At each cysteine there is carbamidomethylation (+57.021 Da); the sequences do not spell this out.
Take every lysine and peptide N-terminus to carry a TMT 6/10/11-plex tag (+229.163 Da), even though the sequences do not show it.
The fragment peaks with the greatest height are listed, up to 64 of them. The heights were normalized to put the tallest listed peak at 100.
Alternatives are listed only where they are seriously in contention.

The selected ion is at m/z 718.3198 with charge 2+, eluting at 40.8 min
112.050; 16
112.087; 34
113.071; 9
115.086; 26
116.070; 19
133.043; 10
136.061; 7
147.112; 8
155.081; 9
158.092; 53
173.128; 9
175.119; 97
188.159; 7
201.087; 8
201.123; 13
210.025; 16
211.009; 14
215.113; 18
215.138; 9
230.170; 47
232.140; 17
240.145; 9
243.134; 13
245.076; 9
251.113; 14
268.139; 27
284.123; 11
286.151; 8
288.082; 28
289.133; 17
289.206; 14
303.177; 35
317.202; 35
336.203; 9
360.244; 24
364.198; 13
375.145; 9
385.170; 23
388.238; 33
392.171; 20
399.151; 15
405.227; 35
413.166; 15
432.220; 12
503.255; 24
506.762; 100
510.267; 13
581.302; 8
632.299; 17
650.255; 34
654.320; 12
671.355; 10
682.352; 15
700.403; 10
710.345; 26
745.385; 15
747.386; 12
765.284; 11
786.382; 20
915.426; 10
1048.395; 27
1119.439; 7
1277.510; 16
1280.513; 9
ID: SAPGEDEECGR, 99%
Protein match: Sortilin (SORT1, Q99523); Residues: 78-88; Species: Homo sapiens; Observed mass: 1434.625 Da
Fragment matches:
112.087: immonium R-NH3
133.043: immonium C(cam)
158.092: y(1)-NH3
175.119: y(1)
215.113: y(2)-NH3
230.170: tag ion
232.140: y(2)
284.123: int(PGE)
289.206: a(1)
317.202: b(1)
360.244: a(2)
375.145: y(3)-NH3
388.238: b(2)
392.171: y(3)
399.151: int(PGED)
650.255: y(5)
671.355: b(5)
765.284: y(6)
786.382: b(6)
915.426: b(7)
1048.395: y(9)
1119.439: y(10)

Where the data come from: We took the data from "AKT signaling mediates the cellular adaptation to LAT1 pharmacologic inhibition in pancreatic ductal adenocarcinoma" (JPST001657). This sample is of Homo sapiens origin. Conditions of this sample: strain: MIA PaCa-2; material: cells. The digest was prepared with trypsin. Acquired on Q Exactive.